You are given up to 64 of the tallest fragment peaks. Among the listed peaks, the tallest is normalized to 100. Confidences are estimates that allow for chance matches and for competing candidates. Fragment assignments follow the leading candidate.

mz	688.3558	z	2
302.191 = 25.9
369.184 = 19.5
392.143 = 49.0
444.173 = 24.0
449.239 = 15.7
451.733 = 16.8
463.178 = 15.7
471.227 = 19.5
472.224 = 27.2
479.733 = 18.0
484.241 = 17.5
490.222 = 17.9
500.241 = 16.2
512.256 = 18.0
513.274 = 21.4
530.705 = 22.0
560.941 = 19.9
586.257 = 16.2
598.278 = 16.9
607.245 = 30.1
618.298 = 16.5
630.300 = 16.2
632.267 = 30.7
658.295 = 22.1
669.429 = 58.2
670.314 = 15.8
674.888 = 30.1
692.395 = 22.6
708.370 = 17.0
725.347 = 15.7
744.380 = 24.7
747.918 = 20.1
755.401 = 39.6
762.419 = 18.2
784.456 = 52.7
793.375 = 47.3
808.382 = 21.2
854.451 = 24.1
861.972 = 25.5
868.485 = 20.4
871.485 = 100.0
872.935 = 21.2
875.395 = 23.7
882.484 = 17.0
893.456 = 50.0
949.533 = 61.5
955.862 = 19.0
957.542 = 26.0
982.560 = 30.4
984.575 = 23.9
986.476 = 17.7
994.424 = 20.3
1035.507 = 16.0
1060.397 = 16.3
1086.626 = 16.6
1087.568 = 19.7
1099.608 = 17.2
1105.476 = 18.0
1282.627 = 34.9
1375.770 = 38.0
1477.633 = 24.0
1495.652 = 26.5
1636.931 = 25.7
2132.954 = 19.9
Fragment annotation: 669.429 is y6 | 784.456 is y7 | 871.485 is y8 | 984.575 is y9 | 1099.608 is y10 | 392.143 is b3 | 854.451 is y8-NH3
Peptide: EFDLSDPLALQK (prob. 90%)
Modified residues: none
Formula: C62H98N14O21
Theoretical neutral mass: 1374.7031 Da
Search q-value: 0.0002
Protein match: RIB43A-like with coiled-coils protein 2 (Ribc2, Q9D4Q1)
Protein's organism: Mus musculus
Neutral mass: 1374.697 Da
Order not fixed by the main ion series: E1-F2, P7-K12

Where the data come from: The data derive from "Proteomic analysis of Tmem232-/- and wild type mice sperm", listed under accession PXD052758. Sample source (organism): Mus musculus. Sample details: material: sperm from caudal epididymis; time: 8 weeks old; multiplexed genotypes: Tmem232 knockout and wild type. Digestion enzyme: trypsin. Measurements were performed with timsTOF Pro as the instrument. Peaks come from MaxQuant's processed lists, in which most multiply charged fragments are given as 1+.